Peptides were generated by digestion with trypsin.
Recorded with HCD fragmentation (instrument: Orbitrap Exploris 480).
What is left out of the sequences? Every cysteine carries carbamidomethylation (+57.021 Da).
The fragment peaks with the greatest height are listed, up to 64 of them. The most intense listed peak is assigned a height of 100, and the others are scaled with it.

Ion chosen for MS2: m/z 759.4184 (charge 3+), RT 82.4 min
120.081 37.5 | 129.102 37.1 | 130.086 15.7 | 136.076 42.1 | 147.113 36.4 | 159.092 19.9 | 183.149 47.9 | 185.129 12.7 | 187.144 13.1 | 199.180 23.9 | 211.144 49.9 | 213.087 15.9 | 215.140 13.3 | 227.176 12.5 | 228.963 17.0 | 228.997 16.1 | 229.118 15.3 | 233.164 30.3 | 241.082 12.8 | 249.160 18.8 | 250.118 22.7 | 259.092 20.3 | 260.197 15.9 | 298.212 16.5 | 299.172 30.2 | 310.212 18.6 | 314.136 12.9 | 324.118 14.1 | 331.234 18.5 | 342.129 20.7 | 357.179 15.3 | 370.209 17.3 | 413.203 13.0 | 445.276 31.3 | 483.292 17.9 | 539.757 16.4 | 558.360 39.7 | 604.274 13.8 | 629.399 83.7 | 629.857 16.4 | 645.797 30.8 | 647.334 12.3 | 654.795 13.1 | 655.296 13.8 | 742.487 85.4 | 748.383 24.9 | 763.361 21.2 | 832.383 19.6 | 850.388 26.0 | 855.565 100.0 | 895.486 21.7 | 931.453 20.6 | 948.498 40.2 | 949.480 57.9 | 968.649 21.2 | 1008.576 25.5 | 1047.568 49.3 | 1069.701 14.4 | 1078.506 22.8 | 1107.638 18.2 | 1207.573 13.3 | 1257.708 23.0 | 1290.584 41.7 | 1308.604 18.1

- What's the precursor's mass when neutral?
  M = (m/z − 1.00728) × 3 = 2275.233 Da.

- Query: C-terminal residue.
  Lysine (K)

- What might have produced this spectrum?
  NYKEDLSVEETILLALNALK
ID confidence: secure, 99%

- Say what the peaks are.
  {"y1-18": 129.102, "y1-17": 130.086, "Y immonium": 136.076, "y1": 147.113, "internal LA": 185.129, "internal TI-28": 187.144, "internal IL-28": 199.180, "internal TI": 215.140, "internal IL": 227.176, "internal DL": 229.118, "internal EE-18": 241.082, "a2": 250.118, "internal EE": 259.092, "y2": 260.197, "internal LLA": 298.212, "internal ALN": 299.172, "y3": 331.234, "internal ALNA": 370.209, "y4": 445.276, "b9^2+": 539.757, "y5": 558.360, "b10^2+": 604.274, "y6": 629.399, "b11-18^2+": 645.797, "b11^2+": 654.795, "b11^2+ isotope": 655.296, "y7": 742.487, "b6": 763.361, "b7-18": 832.383, "b7": 850.388, "y8": 855.565, "b8-18": 931.453, "y9": 968.649, "y10": 1069.701, "b9": 1078.506, "b11-18": 1290.584, "b11": 1308.604}